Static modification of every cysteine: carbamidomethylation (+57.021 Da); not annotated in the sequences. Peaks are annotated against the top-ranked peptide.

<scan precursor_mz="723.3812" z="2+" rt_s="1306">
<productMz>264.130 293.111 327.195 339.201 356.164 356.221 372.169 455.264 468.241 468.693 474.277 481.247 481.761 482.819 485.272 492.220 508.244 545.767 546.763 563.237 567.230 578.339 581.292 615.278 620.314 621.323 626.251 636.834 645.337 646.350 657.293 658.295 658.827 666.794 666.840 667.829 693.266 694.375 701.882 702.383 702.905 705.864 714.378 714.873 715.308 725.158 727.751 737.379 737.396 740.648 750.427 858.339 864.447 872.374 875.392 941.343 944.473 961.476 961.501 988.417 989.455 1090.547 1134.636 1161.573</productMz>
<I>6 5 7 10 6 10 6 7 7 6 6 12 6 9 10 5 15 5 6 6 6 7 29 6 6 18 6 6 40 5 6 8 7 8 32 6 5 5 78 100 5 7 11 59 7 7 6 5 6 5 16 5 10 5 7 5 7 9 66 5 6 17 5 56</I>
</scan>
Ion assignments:
508.244 y4
621.323 y5 +I
864.447 y7 +DK
961.501 y8 +P
481.247 y8++
1090.547 y9 +E
545.767 y9++
1161.573 y10 +A
581.292 y10++
666.840 y11++ +K[+43.0058]
356.221 b3 +IK[+43.0058]A
485.272 b4 +E
944.473 y8-NH3
339.201 b3-NH3
468.241 b4-NH3
714.378 parent-H2O++
714.873 parent-NH3++
Candidate: IK[+43.0058]AEPDKIEGFR
Probability correct: 0.80
Could also be: [+43.0058]-IKAEPDKIEGFR - 0.10
The fragments leave the site open.

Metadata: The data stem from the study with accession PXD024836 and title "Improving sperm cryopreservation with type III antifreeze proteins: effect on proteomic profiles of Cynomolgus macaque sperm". Sample details: organism: Macaca fascicularis; material: sperm. Protease used: trypsin. Mass spectrometer: timsTOF Pro.